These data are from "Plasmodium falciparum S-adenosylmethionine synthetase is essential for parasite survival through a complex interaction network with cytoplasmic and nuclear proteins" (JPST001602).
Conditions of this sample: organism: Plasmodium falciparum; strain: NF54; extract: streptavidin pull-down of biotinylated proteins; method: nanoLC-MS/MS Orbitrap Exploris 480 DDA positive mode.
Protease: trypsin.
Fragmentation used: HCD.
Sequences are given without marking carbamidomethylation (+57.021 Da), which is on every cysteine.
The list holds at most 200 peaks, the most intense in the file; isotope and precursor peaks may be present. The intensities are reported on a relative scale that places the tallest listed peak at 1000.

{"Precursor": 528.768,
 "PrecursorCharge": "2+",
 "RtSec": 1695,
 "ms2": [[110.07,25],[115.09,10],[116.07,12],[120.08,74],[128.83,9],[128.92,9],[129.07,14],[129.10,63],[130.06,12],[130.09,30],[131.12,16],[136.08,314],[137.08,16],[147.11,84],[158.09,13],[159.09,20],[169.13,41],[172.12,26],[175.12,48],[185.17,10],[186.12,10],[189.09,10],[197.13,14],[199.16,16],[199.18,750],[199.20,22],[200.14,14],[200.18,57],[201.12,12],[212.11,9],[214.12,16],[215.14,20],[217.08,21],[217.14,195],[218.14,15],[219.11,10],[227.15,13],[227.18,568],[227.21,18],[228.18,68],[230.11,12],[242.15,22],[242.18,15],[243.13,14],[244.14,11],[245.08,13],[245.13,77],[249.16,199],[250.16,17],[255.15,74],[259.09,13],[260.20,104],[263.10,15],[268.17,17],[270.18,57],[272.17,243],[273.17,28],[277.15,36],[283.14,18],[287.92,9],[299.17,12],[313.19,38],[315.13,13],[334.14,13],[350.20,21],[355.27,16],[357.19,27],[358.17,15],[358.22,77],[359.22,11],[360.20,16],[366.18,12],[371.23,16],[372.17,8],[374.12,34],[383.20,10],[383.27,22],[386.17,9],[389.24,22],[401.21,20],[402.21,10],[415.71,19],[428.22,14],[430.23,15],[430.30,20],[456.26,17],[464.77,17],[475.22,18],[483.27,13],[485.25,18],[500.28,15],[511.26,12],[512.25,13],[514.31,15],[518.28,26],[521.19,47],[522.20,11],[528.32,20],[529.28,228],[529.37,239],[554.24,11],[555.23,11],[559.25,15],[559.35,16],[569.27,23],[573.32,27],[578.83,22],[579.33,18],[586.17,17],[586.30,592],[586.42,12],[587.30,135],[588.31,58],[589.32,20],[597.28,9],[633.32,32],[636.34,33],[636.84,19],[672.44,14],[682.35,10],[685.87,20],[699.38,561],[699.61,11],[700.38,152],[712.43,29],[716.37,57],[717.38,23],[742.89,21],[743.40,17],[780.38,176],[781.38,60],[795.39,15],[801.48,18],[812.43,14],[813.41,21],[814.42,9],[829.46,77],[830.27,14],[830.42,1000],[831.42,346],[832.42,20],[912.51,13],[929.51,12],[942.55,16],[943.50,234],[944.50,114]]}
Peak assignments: 147.11 = y1 +K, 260.20 = y2 +I, 389.24 = y3 +E, 518.28 = y4 +E, 633.32 = y5 +D, 780.38 = y6 +F, 277.15 = b2 +LY, 129.10 = y1-18, 130.09 = y1-17, 242.18 = y2-18, 371.23 = y3-18, 500.28 = y4-18, 249.16 = a2, 120.08 = immonium F, 136.08 = immonium Y, 137.08 = immonium Y iso1, 250.16 = a2 iso1, 781.38 = y6 iso1
Ranking:
1) LYFDEEIK (0.99)
Calculated monoisotopic mass: 1055.5175 Da; Share of listed intensity explained: 14%; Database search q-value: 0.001; Neutral mass: 1055.521 Da